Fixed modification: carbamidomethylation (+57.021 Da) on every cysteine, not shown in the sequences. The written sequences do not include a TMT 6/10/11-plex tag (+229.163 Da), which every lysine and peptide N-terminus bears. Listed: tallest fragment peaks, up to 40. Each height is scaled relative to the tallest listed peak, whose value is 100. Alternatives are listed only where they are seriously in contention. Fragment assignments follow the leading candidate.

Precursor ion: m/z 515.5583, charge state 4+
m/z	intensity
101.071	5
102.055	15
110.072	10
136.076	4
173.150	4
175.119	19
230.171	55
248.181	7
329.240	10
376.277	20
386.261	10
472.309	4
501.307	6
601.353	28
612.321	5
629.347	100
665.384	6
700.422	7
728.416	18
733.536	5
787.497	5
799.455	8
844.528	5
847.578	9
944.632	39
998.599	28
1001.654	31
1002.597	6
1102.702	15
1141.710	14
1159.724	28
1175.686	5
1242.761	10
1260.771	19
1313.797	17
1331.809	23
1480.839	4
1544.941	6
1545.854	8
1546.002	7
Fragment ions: 629.347 is b4; 230.171 is cleaved tag; 944.632 is y4; 1001.654 is y5; 1159.724 is y7; 601.353 is a4; 1331.809 is y9; 376.277 is y1; 1260.771 is y8; 728.416 is b5; 1313.797 is y9-H2O; 102.055 is E immonium; 1102.702 is y6; 1141.710 is y7-H2O; 329.240 is b1; 386.261 is b2; 1242.761 is y8-H2O; 847.578 is y3; 799.455 is b6; 700.422 is a5; 733.536 is y2; 612.321 is b4-NH3; 472.309 is a3
Rank 1: VGNEVATGTGPNKK
Certainty: very strong, 99%
Also possible: nothing close
Chemical formula: C81[13C]12H158N21[15N]3O27
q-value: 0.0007
Protein match: Double-stranded RNA-binding protein Staufen homolog 2 (STAU2, Q9NUL3)
Neutral mass: 2058.204 Da
Order taken from the database: N3-E4

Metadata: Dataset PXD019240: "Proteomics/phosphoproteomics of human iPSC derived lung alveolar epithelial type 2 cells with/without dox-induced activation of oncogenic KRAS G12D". Organism(s): Homo sapiens. The sample: strain: iPSC line with NKX2-1 GFP and SFTPC tdTomato reporters; material: iPSC-derived alveolar epithelial type 2 cells; genotype: doxycycline-inducible KRAS G12D in AAVS1; extract: whole proteome; tmt mix: doxycycline vs vehicle. The proteins had been digested by trypsin. Measured on Q Exactive HF-X. Fragment peaks have been charge-reduced to 1+ wherever their charge could be determined.